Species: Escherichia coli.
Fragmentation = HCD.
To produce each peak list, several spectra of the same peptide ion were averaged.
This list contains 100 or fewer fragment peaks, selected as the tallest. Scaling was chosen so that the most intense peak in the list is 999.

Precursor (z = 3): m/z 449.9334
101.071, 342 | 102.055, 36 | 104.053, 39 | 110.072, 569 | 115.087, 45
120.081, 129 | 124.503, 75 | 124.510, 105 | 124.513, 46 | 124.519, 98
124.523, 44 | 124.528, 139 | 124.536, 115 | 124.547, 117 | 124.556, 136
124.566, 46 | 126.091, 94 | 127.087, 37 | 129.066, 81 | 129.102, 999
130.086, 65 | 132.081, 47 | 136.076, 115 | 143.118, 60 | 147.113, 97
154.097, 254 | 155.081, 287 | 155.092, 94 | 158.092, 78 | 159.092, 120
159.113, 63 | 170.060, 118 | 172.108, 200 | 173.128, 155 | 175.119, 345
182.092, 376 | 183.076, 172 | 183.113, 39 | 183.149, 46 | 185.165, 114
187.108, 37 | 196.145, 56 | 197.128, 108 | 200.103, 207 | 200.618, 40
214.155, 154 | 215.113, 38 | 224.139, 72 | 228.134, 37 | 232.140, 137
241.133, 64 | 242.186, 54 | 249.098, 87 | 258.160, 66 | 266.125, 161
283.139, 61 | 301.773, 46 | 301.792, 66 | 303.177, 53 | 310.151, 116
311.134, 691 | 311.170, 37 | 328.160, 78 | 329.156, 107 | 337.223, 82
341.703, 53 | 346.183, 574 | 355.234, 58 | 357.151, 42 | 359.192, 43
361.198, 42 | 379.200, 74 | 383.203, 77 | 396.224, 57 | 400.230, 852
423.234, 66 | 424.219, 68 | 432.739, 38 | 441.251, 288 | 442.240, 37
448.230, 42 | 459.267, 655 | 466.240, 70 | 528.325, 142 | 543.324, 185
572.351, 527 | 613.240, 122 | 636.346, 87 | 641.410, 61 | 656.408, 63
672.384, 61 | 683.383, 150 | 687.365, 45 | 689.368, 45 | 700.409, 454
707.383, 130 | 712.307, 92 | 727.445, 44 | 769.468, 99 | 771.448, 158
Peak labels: 175.12 [y1 +R]; 303.18 [y3 +GA]; 400.23 [y4 +P]; 200.62 [y4²⁺]; 528.33 [y5 +K]; 641.41 [y6 +L]; 769.47 [y8 +GA]; 266.13 [b2 +HQ]; 466.24 [b4 +LS]; 636.35 [b6 +IG]; 707.38 [b7 +A]; 158.09 [y1-NH3]; 383.20 [y4-NH3]; 249.10 [b2-NH3]; 361.20 [b3-H2O]; 448.23 [b4-H2O]; 689.37 [b7-H2O]; 355.23 [internal IGAL]; 101.07 [imm(Q)]; 110.07 [imm(H)]
Best candidate: HQLSIGALKPGAR
Assignment confidence: confident
Calculated mass: 1346.7783 Da
Share of listed intensity explained: 23%